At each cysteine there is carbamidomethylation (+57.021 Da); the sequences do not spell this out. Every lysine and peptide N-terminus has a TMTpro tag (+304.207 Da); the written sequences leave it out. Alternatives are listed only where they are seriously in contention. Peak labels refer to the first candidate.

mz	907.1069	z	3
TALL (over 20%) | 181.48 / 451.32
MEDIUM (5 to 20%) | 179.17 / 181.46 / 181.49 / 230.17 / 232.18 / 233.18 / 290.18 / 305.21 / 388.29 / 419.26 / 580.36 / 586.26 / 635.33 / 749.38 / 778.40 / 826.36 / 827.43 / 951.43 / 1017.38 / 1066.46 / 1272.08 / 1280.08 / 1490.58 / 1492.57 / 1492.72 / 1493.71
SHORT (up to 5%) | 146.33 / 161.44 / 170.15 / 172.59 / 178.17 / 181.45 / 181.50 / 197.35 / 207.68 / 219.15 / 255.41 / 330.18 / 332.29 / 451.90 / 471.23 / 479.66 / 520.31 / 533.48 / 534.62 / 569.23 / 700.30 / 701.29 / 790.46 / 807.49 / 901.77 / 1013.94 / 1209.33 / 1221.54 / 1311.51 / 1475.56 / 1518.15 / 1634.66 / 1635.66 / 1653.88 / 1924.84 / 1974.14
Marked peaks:
ion	m/z
y1	451.32
y2	580.36
y4	807.49
y11++	827.43
b1	419.26
b2	520.31
b3	635.33
b4	749.38
b6	951.43
b7	1066.46
b12++	826.36
b15++	1013.94
y4-NH3	790.46
internal NRAE	471.23
tag ion	305.21
Match: NTDNSDDNRAEDNFNLEK - 0.99
PTMs: only the fixed ones
Calculated monoisotopic mass: 2718.2978 Da
Error: +0.4 ppm
Bonds covered: 11 of 17
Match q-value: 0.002
Species: Mus musculus

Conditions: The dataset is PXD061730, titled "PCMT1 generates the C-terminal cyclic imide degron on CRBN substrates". Species in the dataset: Homo sapiens and Mus musculus. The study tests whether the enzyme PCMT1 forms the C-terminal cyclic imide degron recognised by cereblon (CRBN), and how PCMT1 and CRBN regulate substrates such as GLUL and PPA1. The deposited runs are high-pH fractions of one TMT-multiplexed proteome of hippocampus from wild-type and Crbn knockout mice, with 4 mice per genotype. Conditions of this sample: run type: fraction series; material: hippocampus; tmt channels: wild type and Crbn knockout mice (4 each); fraction: 7. Digestion protease: trypsin. Precursors were fragmented using HCD; instrument: Orbitrap Eclipse.